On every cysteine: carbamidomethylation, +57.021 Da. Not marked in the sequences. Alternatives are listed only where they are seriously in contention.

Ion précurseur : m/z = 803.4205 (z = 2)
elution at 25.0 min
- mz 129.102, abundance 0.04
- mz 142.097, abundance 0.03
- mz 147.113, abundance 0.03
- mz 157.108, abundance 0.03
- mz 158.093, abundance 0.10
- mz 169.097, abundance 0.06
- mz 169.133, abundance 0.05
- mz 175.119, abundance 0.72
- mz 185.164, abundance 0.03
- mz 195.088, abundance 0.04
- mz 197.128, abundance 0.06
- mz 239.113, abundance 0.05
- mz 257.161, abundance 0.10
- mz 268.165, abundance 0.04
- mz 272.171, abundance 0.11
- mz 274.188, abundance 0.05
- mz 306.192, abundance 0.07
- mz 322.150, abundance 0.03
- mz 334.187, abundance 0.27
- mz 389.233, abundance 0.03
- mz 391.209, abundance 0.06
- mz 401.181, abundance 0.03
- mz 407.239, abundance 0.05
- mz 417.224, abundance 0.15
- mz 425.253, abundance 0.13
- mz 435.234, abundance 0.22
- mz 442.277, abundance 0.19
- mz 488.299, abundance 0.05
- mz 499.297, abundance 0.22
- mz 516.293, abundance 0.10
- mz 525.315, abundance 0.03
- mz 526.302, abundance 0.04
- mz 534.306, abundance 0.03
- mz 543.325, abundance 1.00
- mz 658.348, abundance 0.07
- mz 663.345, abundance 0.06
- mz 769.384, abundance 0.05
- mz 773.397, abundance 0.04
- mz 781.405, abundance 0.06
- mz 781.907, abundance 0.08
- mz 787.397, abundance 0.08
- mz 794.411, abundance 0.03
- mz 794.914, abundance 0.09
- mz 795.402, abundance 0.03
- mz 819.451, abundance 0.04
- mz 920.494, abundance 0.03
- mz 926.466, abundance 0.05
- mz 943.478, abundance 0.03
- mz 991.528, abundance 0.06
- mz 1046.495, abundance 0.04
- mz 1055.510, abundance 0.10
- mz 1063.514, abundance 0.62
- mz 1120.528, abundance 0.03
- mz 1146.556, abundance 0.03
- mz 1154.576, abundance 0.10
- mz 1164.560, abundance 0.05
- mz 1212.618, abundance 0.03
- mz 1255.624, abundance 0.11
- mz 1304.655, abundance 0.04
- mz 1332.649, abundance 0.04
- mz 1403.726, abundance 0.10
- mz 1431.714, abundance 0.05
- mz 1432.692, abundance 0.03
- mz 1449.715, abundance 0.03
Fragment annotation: y1-H2O (157.108); y1-NH3 (158.093); internal PA (169.097); a2 (169.133); y1 (175.119); internal GH (195.088); b2 (197.128); internal HT (239.113); y2-NH3 (257.161); internal PAV (268.165); y2 (274.188); a3 (306.192); b3 (334.187); internal RED (401.181); a4 (407.239); b4-H2O (417.224); y4-NH3 (425.253); b4 (435.234); y4 (442.277); b5-H2O (516.293); y5-H2O (525.315); y5-NH3 (526.302); b5 (534.306); y5 (543.325); y6 (658.348); b6 (663.345); y7-H2O (769.384); y7 (787.397); prec-H2O++ (794.411); prec-NH3++ (794.914); b7 (819.451); y8-NH3 (926.466); b9-NH3 (1046.495); y9-NH3 (1055.510); b9 (1063.514); b10-H2O (1146.556); y10-NH3 (1154.576); b10 (1164.560); y11-NH3 (1255.624); a12 (1304.655); b12 (1332.649); a13 (1403.726); b13 (1431.714); y13-NH3 (1449.715)
Assignment: (+26.02)-IGHTVEREDTPAVR, high, 90%
Modifications: an acetaldehyde adduct on the N-terminus
Precursor error: -0.4 ppm
Share of listed intensity explained: 83%
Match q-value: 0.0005
Species: Proteus mirabilis
Observed mass: 1604.826 Da
Residues the ladder does not order: I1-G2, P11-A12

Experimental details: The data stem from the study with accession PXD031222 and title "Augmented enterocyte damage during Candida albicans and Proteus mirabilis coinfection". Species in the dataset: Candida albicans and Proteus mirabilis HI4320. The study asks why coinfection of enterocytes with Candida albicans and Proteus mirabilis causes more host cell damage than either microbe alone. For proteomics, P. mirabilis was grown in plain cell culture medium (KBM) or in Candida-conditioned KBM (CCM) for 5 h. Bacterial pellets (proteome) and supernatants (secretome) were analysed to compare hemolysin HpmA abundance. Conditions of this sample: strain: HI4320; medium: KBM cell culture medium; treatment: none (unconditioned medium); time: 5 h. Peptides were produced with trypsin as the protease. Data acquired on Q Exactive HF.